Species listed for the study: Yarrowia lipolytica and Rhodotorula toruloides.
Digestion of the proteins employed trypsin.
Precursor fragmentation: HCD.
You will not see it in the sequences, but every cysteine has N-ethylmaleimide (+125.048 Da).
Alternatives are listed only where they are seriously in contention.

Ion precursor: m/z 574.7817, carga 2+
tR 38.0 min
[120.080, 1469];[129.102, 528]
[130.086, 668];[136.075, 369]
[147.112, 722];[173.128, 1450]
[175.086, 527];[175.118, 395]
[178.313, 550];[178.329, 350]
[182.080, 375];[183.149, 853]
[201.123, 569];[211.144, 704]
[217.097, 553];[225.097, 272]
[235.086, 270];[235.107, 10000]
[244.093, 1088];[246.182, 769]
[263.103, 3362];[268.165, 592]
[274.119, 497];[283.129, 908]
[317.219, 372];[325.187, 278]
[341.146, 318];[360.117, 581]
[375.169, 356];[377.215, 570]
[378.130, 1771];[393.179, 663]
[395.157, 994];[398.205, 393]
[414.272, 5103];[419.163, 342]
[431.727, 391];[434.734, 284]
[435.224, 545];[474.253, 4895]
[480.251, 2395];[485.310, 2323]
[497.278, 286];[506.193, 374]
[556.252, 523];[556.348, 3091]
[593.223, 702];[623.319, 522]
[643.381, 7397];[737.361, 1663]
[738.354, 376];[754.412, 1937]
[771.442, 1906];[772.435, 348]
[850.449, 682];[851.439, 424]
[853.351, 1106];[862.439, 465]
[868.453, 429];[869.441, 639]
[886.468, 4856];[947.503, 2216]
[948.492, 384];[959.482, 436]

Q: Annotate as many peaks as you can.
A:
147.11: y(1) +K
246.18: y(2) +V
317.22: y(3) +A
414.27: y(4) +P
485.31: y(5) +A
556.35: y(6) +A
643.38: y(7) +S
771.44: y(8) +Q
886.47: y(9) +D
263.10: b(2) +DF
378.13: b(3) +D
506.19: b(4) +Q
593.22: b(5) +S
129.10: y(1)-H2O
130.09: y(1)-NH3
754.41: y(8)-NH3
377.22: y(8)-H2O++
868.45: y(9)-H2O
869.44: y(9)-NH3
434.73: y(9)-H2O++
435.22: y(9)-NH3++
360.12: b(3)-H2O
235.11: a(2)
244.09: int(DQ)
268.17: int(PAV)
120.08: imm(F)

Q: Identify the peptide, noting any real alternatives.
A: DFDQSAAPAVK
Assignment confidence: almost certain
Likely interfering peptide: TVPLNYSRPT, charge 2, m/z 574.31; its peaks: b(2) 201.12, y(5) 623.32, y(6) 737.36, y(7) 850.45, y(8) 947.50